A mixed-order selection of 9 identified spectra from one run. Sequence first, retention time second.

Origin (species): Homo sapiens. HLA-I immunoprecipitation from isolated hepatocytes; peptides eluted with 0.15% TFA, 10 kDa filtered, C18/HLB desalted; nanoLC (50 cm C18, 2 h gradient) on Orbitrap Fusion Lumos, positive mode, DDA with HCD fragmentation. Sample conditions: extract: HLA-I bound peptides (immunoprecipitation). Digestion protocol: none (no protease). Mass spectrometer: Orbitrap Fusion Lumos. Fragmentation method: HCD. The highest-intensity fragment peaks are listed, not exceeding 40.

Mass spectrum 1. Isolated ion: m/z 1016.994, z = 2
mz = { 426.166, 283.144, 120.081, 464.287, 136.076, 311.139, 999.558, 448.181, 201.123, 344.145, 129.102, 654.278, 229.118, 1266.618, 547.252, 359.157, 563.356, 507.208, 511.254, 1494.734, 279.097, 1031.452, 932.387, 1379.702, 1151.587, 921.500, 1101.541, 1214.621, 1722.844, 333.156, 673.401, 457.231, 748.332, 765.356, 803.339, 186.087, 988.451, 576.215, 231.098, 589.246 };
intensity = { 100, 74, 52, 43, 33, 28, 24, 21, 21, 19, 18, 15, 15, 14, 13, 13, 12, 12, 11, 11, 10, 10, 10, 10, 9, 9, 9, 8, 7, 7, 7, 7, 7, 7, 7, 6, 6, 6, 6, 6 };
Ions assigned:
464.287 → y4+
563.356 → y5+ +V
921.500 → y8+ +TEQ
1151.587 → y10+ +TE
1266.618 → y11+ +D
1379.702 → y12+ +L
1494.734 → y13+ +D
1722.844 → y15+ +DI
311.139 → b2+ +FY
426.166 → b3+ +D
654.278 → b5+ +ID
283.144 → a2+
201.123 → DI-CO internal
229.118 → DI internal
231.098 → TE internal
279.097 → YD internal
344.145 → DID internal
359.157 → TEQ internal
457.231 → DIDL internal
507.208 → YDID internal
120.081 → imm. F
136.076 → imm. Y
Shortlist:
1. FYDIDLDTETEQVKGLF	99%
RT: 93.5 min

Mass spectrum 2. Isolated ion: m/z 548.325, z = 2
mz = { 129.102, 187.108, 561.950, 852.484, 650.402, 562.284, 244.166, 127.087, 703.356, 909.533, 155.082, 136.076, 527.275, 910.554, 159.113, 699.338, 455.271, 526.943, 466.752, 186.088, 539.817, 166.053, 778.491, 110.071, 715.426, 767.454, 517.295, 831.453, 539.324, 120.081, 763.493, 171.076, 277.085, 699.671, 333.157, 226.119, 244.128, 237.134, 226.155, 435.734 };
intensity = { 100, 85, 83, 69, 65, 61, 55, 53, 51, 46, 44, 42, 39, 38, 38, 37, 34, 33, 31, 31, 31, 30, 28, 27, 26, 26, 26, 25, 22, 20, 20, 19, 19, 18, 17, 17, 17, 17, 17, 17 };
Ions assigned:
244.166 → y2+ +PK
763.493 → y6+
910.554 → y7+ +F
186.088 → b2+ +AN
333.157 → b3+ +F
715.426 → b6+ +LLR
852.484 → b7+ +H
129.102 → y1-H2O+
226.155 → y2-H2O+
539.324 → precursor-H2O++
539.817 → precursor-NH3++
110.071 → imm. H
120.081 → imm. F
Shortlist:
1. ANFLLRHPK	99%
RT: 39.1 min

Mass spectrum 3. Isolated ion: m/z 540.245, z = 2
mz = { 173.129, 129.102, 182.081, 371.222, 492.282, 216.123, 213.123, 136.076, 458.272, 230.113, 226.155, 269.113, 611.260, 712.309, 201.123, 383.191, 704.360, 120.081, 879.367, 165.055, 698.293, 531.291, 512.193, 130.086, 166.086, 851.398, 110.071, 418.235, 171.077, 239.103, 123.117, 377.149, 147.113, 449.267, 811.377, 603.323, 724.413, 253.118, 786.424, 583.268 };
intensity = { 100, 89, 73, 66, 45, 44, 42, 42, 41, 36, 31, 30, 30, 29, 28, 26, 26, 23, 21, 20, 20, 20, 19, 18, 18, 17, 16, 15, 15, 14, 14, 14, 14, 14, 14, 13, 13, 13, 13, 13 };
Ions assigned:
182.081 → y1+ +Y
269.113 → y2+ +S
879.367 → y7+
201.123 → b2+ +SI
712.309 → b6+
811.377 → b7+ +V
173.129 → a2+
512.193 → MEHN internal
110.071 → imm. H
136.076 → imm. Y
Shortlist:
1. SIMEHNVSY	99%
RT: 49.2 min

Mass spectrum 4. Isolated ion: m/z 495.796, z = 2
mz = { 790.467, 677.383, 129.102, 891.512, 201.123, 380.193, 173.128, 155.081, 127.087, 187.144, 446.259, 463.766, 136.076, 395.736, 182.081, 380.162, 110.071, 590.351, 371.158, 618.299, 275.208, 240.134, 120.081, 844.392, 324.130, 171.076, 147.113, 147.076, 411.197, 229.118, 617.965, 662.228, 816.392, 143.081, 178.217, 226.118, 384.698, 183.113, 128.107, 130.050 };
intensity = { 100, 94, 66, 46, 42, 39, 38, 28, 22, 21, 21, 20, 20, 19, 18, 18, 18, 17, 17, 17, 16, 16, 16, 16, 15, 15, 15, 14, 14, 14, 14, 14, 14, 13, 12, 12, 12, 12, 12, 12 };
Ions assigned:
147.113 → y1+ +K
275.208 → y2+ +K
590.351 → y5+ +SVE
677.383 → y6+ +S
790.467 → y7+ +I
395.736 → y7++
891.512 → y8+ +T
446.259 → y8++
201.123 → b2+ +VT
129.102 → y1-H2O+
183.113 → b2-H2O+
173.128 → a2+
229.118 → VE internal
Shortlist:
1. VTISSVEKK	99%
RT: 32.6 min

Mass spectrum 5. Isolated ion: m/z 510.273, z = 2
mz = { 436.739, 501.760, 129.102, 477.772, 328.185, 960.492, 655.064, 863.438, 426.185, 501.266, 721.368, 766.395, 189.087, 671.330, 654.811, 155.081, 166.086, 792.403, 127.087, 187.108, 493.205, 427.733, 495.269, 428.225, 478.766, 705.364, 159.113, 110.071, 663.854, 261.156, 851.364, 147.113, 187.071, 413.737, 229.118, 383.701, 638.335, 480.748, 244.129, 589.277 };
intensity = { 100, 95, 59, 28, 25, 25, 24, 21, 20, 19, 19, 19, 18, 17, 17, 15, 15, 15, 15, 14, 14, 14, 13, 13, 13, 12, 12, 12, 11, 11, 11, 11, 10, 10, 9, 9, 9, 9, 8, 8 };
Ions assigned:
166.086 → y1+ +F
705.364 → y6+
792.403 → y7+ +S
863.438 → y8+ +A
328.185 → b6++
427.733 → b8++ +QA
638.335 → b6-NH3+
766.395 → b7-NH3+
383.701 → b7-NH3++
501.266 → precursor-H2O++
501.760 → precursor-NH3++
428.225 → SPSR internal
Shortlist:
1. RASPSRQAF	99%
RT: 28.6 min

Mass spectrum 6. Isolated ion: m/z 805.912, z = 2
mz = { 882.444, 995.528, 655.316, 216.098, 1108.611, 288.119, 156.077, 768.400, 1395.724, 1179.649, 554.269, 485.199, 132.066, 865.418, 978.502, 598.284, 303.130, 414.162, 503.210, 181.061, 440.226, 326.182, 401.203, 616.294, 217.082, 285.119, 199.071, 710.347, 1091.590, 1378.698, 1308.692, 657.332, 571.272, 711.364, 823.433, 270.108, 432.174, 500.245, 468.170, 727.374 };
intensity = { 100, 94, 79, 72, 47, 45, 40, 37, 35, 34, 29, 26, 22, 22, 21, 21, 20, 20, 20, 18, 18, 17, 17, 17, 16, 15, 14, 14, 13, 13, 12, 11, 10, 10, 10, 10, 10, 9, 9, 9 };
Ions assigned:
156.077 → y1+ +H
326.182 → y3+ +GI
440.226 → y4+ +N
554.269 → y5+ +N
655.316 → y6+ +T
768.400 → y7+ +I
882.444 → y8+ +N
995.528 → y9+ +L
1108.611 → y10+ +L
1179.649 → y11+ +A
1308.692 → y12+ +E
1395.724 → y13+ +S
216.098 → b2+ +SQ
303.130 → b3+ +S
432.174 → b4+ +E
503.210 → b5+ +A
616.294 → b6+ +L
865.418 → y8-NH3+
978.502 → y9-NH3+
1091.590 → y10-NH3+
1378.698 → y13-NH3+
199.071 → b2-NH3+
285.119 → b3-H2O+
414.162 → b4-H2O+
485.199 → b5-H2O+
598.284 → b6-H2O+
711.364 → b7-H2O+
217.082 → SE internal
270.108 → SEA-H2O internal
288.119 → SEA internal
401.203 → SEAL internal
Shortlist:
1. SQSEALLNITNNGIH	99%
RT: 67.9 min

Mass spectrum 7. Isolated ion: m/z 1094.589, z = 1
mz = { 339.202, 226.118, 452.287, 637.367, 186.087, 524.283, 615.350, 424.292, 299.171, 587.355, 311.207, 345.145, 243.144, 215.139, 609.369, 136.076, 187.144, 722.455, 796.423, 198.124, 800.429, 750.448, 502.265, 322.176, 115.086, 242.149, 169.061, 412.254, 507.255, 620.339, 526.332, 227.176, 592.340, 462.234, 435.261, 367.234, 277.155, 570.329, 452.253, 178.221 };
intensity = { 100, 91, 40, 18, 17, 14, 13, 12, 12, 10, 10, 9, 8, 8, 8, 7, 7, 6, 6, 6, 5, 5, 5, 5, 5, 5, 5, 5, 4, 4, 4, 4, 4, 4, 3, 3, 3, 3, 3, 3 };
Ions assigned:
345.145 → y2+ +YY
796.423 → y6+
186.087 → b2+ +GQ
299.171 → b3+ +I
524.283 → b5+ +PQ
637.367 → b6+ +I
750.448 → b7+ +L
507.255 → b5-NH3+
620.339 → b6-NH3+
609.369 → a6+
722.455 → a7+
136.076 → imm. Y
Shortlist:
1. GQIPQILYY	99%
RT: 87.7 min

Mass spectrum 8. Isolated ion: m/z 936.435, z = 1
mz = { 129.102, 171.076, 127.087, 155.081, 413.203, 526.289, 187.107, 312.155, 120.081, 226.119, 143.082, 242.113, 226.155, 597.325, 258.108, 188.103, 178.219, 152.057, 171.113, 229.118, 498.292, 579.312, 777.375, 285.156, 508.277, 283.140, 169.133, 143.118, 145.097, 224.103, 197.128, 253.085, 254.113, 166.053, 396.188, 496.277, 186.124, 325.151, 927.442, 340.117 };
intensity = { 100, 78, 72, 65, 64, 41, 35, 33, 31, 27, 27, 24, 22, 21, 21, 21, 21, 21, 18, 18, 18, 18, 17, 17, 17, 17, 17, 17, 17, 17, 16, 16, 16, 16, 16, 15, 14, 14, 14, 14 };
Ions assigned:
166.053 → y1+ +M[Oxidation]
253.085 → y2+ +S
340.117 → y3+ +S
413.203 → b4+
526.289 → b5+ +L
597.325 → b6+ +A
508.277 → b5-H2O+
579.312 → b6-H2O+
171.113 → a2+
498.292 → a5+
312.155 → PVD internal
496.277 → PVDLA internal
Shortlist:
1. TPVDLASSM[Oxidation]	99%
RT: 47.9 min

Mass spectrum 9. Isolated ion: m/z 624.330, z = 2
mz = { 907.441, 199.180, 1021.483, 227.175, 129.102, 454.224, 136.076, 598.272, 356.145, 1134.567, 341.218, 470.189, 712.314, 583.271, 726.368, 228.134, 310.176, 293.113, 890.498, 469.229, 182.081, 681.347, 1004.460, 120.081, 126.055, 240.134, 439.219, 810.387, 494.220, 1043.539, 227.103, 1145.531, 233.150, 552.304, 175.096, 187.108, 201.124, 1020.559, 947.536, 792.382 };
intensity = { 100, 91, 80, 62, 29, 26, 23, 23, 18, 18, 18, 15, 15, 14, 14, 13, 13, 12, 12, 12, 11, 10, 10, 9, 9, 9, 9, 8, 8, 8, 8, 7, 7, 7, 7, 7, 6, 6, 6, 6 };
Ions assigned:
182.081 → y1+ +Y
310.176 → y2+ +K
439.219 → y3+ +E
552.304 → y4+ +I
681.347 → y5+ +E
810.387 → y6+ +E
907.441 → y7+ +P
454.224 → y7++
1021.483 → y8+ +N
1134.567 → y9+ +L
227.175 → b2+ +IL
341.218 → b3+ +N
792.382 → y6-H2O+
1004.460 → y8-NH3+
199.180 → a2+
227.103 → PE internal
228.134 → LN internal
356.145 → PEE internal
469.229 → PEEI internal
470.189 → NPEE internal
598.272 → PEEIE internal
726.368 → PEEIEK internal
136.076 → imm. Y
Shortlist:
1. ILNPEEIEKY	99%
RT: 66.4 min